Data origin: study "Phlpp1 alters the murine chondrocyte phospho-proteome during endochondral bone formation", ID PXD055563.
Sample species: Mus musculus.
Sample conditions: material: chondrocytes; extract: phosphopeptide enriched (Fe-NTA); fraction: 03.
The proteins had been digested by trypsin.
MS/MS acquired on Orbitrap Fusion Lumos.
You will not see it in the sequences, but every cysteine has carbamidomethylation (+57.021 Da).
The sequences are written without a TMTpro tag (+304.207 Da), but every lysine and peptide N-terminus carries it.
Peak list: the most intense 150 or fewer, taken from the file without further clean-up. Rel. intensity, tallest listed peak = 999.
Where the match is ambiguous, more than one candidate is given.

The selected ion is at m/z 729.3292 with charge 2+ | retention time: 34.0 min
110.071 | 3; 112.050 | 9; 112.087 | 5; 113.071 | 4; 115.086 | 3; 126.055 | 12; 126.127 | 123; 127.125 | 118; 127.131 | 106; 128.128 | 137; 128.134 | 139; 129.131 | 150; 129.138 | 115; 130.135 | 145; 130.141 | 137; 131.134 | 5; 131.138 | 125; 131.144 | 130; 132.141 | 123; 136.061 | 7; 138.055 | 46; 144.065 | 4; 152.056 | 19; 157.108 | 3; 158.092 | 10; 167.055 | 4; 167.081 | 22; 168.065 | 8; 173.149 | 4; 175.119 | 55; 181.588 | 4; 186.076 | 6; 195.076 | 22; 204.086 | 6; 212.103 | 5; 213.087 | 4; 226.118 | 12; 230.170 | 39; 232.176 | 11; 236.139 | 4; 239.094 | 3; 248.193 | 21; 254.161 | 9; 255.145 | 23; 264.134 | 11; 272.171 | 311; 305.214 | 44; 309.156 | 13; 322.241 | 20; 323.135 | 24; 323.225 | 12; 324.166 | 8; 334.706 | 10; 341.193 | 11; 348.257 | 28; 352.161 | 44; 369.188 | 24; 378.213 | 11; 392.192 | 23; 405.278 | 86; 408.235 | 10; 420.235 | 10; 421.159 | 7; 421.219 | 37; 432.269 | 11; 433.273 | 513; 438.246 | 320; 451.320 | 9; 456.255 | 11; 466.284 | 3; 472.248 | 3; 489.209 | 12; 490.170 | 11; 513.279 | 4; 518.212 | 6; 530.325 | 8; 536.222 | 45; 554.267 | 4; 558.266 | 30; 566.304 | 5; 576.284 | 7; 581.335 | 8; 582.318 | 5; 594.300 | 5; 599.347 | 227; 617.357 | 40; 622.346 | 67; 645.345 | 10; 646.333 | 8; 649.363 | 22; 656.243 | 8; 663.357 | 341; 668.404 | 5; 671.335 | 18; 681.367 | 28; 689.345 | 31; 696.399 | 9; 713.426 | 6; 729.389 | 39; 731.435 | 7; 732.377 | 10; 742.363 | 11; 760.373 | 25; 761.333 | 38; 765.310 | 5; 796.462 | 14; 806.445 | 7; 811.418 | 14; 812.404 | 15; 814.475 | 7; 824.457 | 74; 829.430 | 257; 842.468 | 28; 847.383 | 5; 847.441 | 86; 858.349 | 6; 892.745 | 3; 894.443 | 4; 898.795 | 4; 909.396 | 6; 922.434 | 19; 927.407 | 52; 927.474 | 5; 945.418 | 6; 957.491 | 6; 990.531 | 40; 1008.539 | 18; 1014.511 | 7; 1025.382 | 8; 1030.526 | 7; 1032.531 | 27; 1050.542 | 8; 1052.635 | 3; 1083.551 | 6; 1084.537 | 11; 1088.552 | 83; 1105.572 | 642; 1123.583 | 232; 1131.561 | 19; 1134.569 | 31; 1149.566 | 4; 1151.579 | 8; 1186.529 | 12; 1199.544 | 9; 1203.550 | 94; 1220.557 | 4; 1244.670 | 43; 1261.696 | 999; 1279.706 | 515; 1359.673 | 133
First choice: QPS[+79.9663]PQPS[+79.9663]PR (confident, 99%)
Mods: phosphorylation on S3 and phosphorylation on S7; Formula: C50[13C]7H95N15[15N]2O23P2; Explained intensity: 46%; Bond coverage: 6 of 8; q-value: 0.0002; Protein's organism: Mus musculus
Fragment annotation: 112.09 [imm. R-NH3], 126.13 [reporter ion], 127.13 [reporter ion], 127.13 [reporter ion], 128.13 [reporter ion], 128.13 [reporter ion], 129.13 [reporter ion], 129.14 [reporter ion], 130.14 [reporter ion], 130.14 [reporter ion], 131.13 [reporter ion], 131.14 [reporter ion], 131.14 [reporter ion], 132.14 [reporter ion], 157.11 [y1-H2O], 158.09 [y1-NH3], 175.12 [y1], 254.16 [y2-H2O], 255.15 [y2-NH3], 272.17 [y2], 305.21 [whole tag], 341.19 [y3-H3PO4], 405.28 [a1], 421.16 [y3-H2O], 433.27 [b1], 438.25 [y4-H3PO4], 490.17 [PS[+79.9663]PQ internal], 518.21 [y4-H2O], 530.33 [b2], 536.22 [y4], 566.30 [y5-H3PO4], 599.35 [b3-H3PO4], 663.36 [y6-H3PO4], 696.40 [b4-H3PO4], 761.33 [y6], 824.46 [b5-H3PO4], 894.44 [a5], 922.43 [b5], 927.41 [y8-H3PO4], 1025.38 [y8]